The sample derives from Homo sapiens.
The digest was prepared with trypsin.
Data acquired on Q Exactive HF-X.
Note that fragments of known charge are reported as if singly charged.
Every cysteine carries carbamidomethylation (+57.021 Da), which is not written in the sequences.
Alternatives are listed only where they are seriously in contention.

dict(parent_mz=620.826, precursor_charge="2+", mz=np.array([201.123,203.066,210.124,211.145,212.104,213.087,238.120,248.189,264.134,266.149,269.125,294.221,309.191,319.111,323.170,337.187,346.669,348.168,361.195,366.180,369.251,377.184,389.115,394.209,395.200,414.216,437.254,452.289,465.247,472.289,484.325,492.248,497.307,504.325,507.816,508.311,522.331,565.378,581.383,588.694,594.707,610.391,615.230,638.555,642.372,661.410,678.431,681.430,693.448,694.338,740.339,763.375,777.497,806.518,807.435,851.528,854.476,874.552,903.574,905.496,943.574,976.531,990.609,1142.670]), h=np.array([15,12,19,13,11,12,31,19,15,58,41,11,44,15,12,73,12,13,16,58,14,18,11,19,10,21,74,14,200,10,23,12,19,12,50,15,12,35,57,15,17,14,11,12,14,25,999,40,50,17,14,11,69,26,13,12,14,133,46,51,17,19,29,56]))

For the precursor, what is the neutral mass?
It comes to 1239.637 Da, via (m/z − 1.00728) × 2.

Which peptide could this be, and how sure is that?
  GAAS[Phospho]PVPPPLVR (0.99)

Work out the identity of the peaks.
484.325 y4, 581.383 y5, 678.431 y6, 777.497 y7, 874.552 y8, 661.410 y6-NH3, 943.574 y9-H3PO4, 472.289 y9-H3PO4²⁺, 269.125 b4-H3PO4, 366.180 b5-H3PO4, 465.247 b6-H3PO4, 211.145 internal PL